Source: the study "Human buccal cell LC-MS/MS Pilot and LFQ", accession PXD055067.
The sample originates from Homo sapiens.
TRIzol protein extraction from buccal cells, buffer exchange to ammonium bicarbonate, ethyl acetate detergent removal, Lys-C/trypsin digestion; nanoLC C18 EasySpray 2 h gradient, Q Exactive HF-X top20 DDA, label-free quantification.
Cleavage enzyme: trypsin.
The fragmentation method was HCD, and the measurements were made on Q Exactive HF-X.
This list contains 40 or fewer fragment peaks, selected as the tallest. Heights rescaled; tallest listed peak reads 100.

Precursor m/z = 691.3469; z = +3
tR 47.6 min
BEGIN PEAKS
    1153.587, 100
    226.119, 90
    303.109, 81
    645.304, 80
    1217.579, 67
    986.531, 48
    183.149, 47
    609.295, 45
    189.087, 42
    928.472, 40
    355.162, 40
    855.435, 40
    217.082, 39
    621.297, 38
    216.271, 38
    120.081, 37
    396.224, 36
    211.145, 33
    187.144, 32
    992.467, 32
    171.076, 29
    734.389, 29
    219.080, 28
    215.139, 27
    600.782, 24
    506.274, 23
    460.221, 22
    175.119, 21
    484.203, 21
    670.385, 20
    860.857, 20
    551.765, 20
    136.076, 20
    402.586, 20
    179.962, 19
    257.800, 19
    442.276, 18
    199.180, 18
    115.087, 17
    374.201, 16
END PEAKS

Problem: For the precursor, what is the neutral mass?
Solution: (m/z − 1.00728) × 3 = 2071.019 Da.

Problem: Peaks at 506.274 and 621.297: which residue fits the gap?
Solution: The peaks are 115.023 apart, matching aspartate (D) with residue mass 115.027.

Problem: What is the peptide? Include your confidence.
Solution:
1. AM[Oxidation]AGLGQPLPQEELDAM[Oxidation]IR, confident

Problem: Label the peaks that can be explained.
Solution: 175.119 is y1 +R | 506.274 is y4 +AM[Oxidation]I | 621.297 is y5 +D | 734.389 is y6 +L | 992.467 is y8 +EE | 1217.579 is y10 +PQ | 609.295 is y10^2 | 219.080 is b2 +AM[Oxidation] | 460.221 is b5 +AGL | 645.304 is b7 +GQ | 855.435 is b9 +PL | 442.276 is y4-64 | 670.385 is y6-64 | 928.472 is y8-64 | 551.765 is y9-18^2 | 1153.587 is y10-64 | 600.782 is y10-17^2 | 226.119 is b3-64 | 396.224 is b5-64 | 355.162 is internal PQE | 484.203 is internal PQEE

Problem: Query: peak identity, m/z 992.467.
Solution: Assignment for m/z 992.467: y8, i.e. the last 8 residues (EELDAMIR), charge 1+.

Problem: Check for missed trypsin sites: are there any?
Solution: No site was missed.

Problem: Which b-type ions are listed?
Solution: b2, b5, b7 and b9.